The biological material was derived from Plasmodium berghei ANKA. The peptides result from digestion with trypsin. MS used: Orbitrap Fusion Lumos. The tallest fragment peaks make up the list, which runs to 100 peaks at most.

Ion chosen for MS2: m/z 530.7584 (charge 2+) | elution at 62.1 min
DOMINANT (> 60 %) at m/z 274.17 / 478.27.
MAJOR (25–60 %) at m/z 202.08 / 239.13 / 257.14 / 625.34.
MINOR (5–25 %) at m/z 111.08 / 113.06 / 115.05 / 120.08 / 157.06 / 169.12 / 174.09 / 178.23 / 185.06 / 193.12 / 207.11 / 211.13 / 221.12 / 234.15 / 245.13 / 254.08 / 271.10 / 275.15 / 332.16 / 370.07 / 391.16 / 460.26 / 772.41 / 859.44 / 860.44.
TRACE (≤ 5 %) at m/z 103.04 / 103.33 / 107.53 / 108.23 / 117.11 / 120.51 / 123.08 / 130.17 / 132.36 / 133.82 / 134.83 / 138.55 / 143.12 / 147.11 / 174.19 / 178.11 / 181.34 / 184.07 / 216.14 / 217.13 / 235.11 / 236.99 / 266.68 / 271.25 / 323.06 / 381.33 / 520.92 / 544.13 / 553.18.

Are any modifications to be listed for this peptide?
No, nothing to report.

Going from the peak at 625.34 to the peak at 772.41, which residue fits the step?
The gap comes to 147.07. The residue that fits is phenylalanine (F), residue mass 147.07.

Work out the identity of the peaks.
* 120.08 = immonium F
* 147.11 = y1
* 174.09 = a2
* 184.07 = b2-H2O
* 185.06 = b2-NH3
* 202.08 = b2
* 216.14 = y2-H2O
* 234.15 = y2
* 271.10 = b3-H2O
* 332.16 = int. PFS
* 460.26 = y4-H2O
* 478.27 = y4
* 625.34 = y5
* 772.41 = y6
* 859.44 = y7

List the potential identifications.
SNSFFPFSK (high, 99%)

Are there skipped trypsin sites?
There are none.

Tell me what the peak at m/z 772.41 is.
The signal at m/z 772.41 corresponds to y6, namely the last 6 residues (FFPFSK), charge 1+.

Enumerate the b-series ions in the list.
b2.